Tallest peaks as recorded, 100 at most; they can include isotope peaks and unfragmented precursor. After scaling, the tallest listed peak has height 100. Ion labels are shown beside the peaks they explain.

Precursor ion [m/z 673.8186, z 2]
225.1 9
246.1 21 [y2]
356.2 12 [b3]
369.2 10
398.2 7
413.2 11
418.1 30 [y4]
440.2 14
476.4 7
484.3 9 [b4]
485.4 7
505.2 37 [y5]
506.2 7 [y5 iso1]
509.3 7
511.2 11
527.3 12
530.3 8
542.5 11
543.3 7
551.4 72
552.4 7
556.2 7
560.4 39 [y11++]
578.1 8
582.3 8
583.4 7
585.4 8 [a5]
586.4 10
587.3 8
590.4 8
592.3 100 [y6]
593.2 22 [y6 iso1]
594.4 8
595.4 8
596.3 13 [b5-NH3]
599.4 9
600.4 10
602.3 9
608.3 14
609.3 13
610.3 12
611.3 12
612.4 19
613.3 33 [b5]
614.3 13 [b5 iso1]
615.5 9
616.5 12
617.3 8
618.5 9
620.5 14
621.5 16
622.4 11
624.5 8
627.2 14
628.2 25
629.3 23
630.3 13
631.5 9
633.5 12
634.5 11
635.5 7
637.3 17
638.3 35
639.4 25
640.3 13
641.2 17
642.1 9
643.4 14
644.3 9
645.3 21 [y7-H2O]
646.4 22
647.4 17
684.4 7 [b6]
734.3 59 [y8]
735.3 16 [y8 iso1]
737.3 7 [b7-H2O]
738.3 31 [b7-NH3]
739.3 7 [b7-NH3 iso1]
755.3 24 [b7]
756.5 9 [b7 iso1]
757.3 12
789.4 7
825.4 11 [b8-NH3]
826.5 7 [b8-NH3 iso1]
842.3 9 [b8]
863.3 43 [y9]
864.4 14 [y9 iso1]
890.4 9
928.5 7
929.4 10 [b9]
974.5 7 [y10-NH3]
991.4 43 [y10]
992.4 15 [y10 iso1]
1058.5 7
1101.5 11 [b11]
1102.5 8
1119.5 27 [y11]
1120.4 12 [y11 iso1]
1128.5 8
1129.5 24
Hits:
  NIQQEAASSGDAR (0.99)
Molecular formula: C52H87N19O23; Error: +0.3 ppm; Intensity explained: 47%; Cleavages seen: 9 of 12; Protein match: SAM domain-containing protein (TCDM_00291, V5C230); Taxon: Trypanosoma cruzi; Observed mass: 1345.623 Da; Order not shown by the fragments: N1-I2, G10-D11, A12-R13

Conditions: organism=Trypanosoma cruzi Dm28c. Experimental condition: strain: Dm28c; genotype: wild type. Digestion: trypsin. Acquisition instrument: LTQ Orbitrap XL ETD. Expect fragment mass errors of up to 0.5 m/z.